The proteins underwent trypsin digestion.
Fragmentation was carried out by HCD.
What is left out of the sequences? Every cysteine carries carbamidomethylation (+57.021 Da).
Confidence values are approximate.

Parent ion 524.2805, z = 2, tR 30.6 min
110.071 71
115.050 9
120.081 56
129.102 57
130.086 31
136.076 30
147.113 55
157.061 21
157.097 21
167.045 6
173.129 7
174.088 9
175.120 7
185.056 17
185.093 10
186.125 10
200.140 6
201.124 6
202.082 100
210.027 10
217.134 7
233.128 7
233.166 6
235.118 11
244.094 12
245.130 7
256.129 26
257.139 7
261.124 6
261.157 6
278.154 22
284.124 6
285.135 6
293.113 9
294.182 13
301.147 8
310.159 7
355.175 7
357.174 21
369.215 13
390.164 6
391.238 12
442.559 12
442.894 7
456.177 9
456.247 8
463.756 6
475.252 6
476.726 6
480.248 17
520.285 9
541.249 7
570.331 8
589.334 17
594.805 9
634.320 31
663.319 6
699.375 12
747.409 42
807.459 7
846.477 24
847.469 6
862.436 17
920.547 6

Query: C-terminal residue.
The residue is lysine (K).

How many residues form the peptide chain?
Its length is 9 residues.

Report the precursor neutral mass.
Mass (neutral) 1046.546 Da, computed as (m/z − 1.00728) × 2.

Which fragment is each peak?
m/z 129.10: y1-18
m/z 130.09: y1-17
m/z 147.11: y1
m/z 174.09: a2
m/z 185.06: b2-17
m/z 202.08: b2
m/z 261.12: y2-17
m/z 278.15: y2
m/z 284.12: b3-17
m/z 357.17: LNE internal
m/z 391.24: y3
m/z 456.25: VLNE internal
m/z 520.29: y4
m/z 634.32: y5
m/z 747.41: y6
m/z 846.48: y7

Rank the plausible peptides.
SNVLNEIMK
Certainty: firm
Competing matches: none found

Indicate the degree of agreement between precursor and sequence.
Calculation gives m/z 524.2788, hence an error of +3.3 ppm.

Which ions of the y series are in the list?
y1, y2, y3, y4, y5, y6 and y7.